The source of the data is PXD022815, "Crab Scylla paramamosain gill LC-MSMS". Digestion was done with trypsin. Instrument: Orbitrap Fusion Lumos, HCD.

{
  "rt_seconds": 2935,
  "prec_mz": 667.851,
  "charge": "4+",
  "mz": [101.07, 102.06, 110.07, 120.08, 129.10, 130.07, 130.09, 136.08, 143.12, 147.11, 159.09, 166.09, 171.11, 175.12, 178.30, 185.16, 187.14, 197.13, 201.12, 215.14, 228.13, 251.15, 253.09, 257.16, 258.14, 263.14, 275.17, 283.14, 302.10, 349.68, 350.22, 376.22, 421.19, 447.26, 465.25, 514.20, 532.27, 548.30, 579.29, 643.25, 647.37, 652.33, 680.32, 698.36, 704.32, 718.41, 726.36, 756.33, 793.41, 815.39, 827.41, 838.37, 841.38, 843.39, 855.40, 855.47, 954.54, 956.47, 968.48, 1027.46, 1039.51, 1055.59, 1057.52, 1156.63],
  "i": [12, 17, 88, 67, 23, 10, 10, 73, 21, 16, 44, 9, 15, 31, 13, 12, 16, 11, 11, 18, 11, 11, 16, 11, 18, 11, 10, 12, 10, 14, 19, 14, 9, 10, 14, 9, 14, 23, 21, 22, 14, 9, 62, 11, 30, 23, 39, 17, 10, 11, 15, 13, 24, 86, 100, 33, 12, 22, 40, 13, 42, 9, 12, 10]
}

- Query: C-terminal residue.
  It is lysine (K).

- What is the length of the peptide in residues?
  The peptide is 24 residues long.

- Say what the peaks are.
  147.11	y1
275.17	y2
376.22	y3
447.26	y4
548.30	y5
647.37	y6
718.41	y7
855.47	y8
954.54	y9
1055.59	y10
1156.63	y11
652.33	y12^2
350.22	b3
465.25	b4
579.29	b5
726.36	b6
855.40	b7
968.48	b8
129.10	y1-H2O
130.09	y1-NH3
257.16	y2-H2O
258.14	y2-NH3
838.37	b7-NH3
185.16	a2
698.36	a6
827.41	a7
143.12	int. GL-CO
171.11	int. GL
201.12	int. TV
228.13	int. VQ
251.15	int. LH
253.09	int. HD
514.20	int. HDNF
101.07	imm(Q)
102.06	imm(E)
110.07	imm(H)
120.08	imm(F)

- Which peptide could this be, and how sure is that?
  VLHDNFEIVQGLM[Oxidation]TTVHAVTATQK (99%)

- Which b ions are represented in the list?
  b3, b4, b5, b6, b7 and b8.